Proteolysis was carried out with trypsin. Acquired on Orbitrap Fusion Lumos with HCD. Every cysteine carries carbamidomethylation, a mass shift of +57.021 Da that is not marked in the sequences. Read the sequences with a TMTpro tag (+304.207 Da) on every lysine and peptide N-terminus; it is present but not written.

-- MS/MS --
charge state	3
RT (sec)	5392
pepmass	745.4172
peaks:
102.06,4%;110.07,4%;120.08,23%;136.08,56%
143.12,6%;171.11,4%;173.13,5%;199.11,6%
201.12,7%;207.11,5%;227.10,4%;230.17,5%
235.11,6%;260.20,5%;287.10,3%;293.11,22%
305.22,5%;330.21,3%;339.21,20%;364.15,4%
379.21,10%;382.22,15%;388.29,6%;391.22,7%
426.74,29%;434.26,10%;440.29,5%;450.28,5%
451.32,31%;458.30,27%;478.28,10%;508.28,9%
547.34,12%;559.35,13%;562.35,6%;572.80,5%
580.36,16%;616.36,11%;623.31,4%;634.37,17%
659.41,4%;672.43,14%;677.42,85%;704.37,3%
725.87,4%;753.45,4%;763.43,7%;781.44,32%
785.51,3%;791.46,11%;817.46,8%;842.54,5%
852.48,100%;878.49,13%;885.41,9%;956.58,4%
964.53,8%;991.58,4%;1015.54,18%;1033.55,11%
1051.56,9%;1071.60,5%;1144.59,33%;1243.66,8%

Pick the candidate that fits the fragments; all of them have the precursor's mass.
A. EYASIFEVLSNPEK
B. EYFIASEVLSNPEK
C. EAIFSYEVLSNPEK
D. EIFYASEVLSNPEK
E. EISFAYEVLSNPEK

Final answer: E, EISFAYEVLSNPEK. b and y ions matched in the spectrum: 11 for A, 11 for B, 12 for C, 12 for D and 15 for E.

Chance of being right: 90%
Ion assignments: 102.06 = imm(E), 120.08 = imm(F), 136.08 = imm(Y), 173.13 = internal IS-CO, 199.11 = internal PE-CO, 201.12 = internal IS, 207.11 = internal SF-CO, 227.10 = internal PE, 235.11 = internal SF, 293.11 = internal YE, 305.22 = whole tag, 330.21 = y3-H2O++, 339.21 = y3++, 364.15 = internal AYE, 434.26 = b1, 451.32 = y1, 547.34 = b2, 562.35 = y2-H2O, 580.36 = y2, 616.36 = b3-H2O, 634.37 = b3, 659.41 = y3-H2O, 677.42 = y3, 753.45 = a4, 763.43 = b4-H2O, 781.44 = b4, 791.46 = y4, 852.48 = b5, 878.49 = y5, 991.58 = y6, 1015.54 = b6, 1144.59 = b7, 1243.66 = b8